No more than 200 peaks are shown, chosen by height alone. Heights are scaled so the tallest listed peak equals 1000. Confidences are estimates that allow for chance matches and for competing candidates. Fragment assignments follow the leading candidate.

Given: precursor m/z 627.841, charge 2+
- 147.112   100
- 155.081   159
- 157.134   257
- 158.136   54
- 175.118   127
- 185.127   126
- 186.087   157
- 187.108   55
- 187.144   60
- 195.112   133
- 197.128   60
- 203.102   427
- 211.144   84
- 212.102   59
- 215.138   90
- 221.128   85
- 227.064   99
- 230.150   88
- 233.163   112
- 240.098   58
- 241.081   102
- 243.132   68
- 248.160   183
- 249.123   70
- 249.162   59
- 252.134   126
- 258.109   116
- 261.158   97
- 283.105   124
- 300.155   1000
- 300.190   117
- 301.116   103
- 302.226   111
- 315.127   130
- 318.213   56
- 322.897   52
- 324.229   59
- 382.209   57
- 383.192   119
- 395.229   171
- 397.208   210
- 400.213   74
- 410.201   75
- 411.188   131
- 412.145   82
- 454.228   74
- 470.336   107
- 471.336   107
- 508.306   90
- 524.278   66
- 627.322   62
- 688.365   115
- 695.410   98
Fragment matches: 203.102 y2, 240.098 b2-H2O, 241.081 b2-NH3, 252.134 GPP internal, 258.109 b2, 300.155 y3, 315.127 b3, 397.208 y4, 410.201 b4-H2O, 411.188 b4-NH3, 454.228 y5, 524.278 b5-NH3, 688.365 b6
Putative peptide: QEGIIFIGPPPS
Reliability: 99%
Next best: none
Molecular formula: C59H91N13O17 | Share of listed intensity explained: 40% | Protein: Methylcrotonoyl-CoA carboxylase subunit alpha, mitochondrial (MCCC1, Q96RQ3) | Protein positions: 144-155 | Taxon: Homo sapiens | Specificity: one end was not made by the enzyme | Residues the ladder does not order: Q1-E2, I4-F6, P11-S12

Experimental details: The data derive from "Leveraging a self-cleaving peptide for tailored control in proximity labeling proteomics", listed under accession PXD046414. The biological material was derived from Homo sapiens. Experimental condition: material: cells; extract: streptavidin pull-down of biotinylated proteins. The proteins underwent trypsin digestion. Mass spectrometer: Q Exactive HF. These are deconvoluted peaks, so an ion of higher charge, the precursor included, can appear at its 1+ m/z.